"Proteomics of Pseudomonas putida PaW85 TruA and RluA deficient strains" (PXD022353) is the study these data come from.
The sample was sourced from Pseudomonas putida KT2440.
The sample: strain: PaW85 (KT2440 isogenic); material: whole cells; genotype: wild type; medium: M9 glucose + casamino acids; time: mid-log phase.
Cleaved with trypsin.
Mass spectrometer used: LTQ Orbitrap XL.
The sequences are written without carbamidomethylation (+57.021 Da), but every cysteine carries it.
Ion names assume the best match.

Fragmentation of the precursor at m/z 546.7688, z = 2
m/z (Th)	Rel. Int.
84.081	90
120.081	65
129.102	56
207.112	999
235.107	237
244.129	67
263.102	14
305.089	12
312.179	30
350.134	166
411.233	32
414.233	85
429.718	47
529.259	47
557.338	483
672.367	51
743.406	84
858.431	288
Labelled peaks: 84.08 is imm K-NH3, 120.08 is imm F, 129.10 is y1-H2O, 207.11 is a2, 235.11 is b2, 263.10 is FD internal, 350.13 is b3, 411.23 is PANK internal, 429.72 is y8(2+), 557.34 is y5, 672.37 is y6, 743.41 is y7, 858.43 is y8
Proposed peptide: SFDADPANKK, probability 0.90
Mass error: -1.5 ppm
Cleavages seen: 4 of 9
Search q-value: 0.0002
Species: Pseudomonas putida
Observed mass: 1091.523 Da
Residues the ladder does not order: S1-F2, P6-K10